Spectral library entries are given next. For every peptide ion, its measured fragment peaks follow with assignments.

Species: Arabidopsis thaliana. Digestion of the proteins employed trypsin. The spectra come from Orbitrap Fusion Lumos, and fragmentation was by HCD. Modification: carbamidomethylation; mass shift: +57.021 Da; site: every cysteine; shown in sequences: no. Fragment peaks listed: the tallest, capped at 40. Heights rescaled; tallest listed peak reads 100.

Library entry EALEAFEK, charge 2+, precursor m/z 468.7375
102.055	73 "a(1)"
110.071	39
120.080	63 "imm F"
129.102	75 "y(1)-18"
130.086	24 "y(1)-17"
136.075	56
147.112	58 "y(1)"
155.081	36
157.097	46
169.133	29
173.092	40 "a(2)"
173.128	61
175.118	64
183.076	34 "b(2)-18"
187.107	38
197.128	98
200.139	23
201.087	31 "b(2)"
201.123	27
215.139	82
234.123	22
243.133	35
258.144	28 "y(2)-18"
276.155	34 "y(2)"
322.187	50
423.223	36 "y(3)"
451.228	43
459.262	29
494.260	100 "y(4)"
523.299	43
566.257	67
574.302	35
605.307	44
623.304	93 "y(5)"
677.290	38
695.300	89
708.365	31
723.395	26
736.388	45 "y(6)"
824.409	29
Certainty: high

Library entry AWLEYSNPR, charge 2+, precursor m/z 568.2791
110.071	7
120.081	11
129.102	31
132.081	11
136.076	44 "imm Y"
143.118	7
147.113	17
157.097	8
159.091	9 "imm W"
175.119	14 "y(1)"
178.345	9
183.076	6
187.086	24
187.144	10
200.103	13
200.139	8
207.113	34
215.139	12 "internal LE-28"
230.129	22 "a(2)"
235.108	11
243.134	7 "internal LE"
255.146	8 "y(2)-17"
258.123	56 "b(2)"
272.172	100 "y(2)"
292.129	11
411.164	9
473.246	11 "y(4)"
559.296	11
615.840	8
636.310	33 "y(5)"
638.304	7
645.392	10
751.387	9
765.353	52 "y(6)"
778.323	7
782.440	6
866.416	9
878.437	73 "y(7)"
937.453	27
1117.585	13
Certainty: high